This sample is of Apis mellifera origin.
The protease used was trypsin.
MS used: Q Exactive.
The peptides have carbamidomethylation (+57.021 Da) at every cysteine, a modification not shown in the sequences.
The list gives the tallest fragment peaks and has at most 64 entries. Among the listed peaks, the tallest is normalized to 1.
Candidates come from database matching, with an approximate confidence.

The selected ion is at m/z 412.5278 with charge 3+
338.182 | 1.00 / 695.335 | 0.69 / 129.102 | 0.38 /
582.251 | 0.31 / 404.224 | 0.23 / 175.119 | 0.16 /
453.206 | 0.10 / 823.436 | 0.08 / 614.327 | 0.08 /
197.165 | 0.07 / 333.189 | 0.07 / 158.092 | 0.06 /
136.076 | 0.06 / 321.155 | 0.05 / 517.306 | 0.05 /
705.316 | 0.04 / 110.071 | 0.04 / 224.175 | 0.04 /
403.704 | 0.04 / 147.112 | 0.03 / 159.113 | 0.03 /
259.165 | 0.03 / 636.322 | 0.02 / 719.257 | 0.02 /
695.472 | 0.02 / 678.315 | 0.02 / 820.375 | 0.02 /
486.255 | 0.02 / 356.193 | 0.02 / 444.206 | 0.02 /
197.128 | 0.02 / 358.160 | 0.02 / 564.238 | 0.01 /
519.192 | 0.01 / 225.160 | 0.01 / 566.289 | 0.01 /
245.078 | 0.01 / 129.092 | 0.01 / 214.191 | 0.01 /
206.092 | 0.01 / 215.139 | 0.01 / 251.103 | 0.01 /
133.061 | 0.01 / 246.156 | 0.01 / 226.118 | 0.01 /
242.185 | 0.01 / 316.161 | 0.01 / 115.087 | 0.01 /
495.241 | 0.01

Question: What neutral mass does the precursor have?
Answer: Result 1234.562 Da; calc: (m/z − 1.00728) × 3.

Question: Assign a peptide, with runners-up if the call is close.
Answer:
1) DCKDEAIASAR: near certain, 99%

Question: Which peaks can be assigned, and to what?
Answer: {"175.119": "y1", "246.156": "y2", "333.189": "y3", "404.224": "y4", "517.306": "y5", "519.192": "b4", "719.257": "b6", "158.092": "y1-NH3", "316.161": "y3-NH3"}

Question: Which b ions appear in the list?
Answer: b4 and b6.

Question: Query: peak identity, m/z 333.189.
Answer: The peak at m/z 333.189 is the ion y3, which here means the last 3 residues (SAR), charge 1+.

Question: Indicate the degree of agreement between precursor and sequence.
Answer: Computed m/z 412.5277, giving +0.3 ppm error.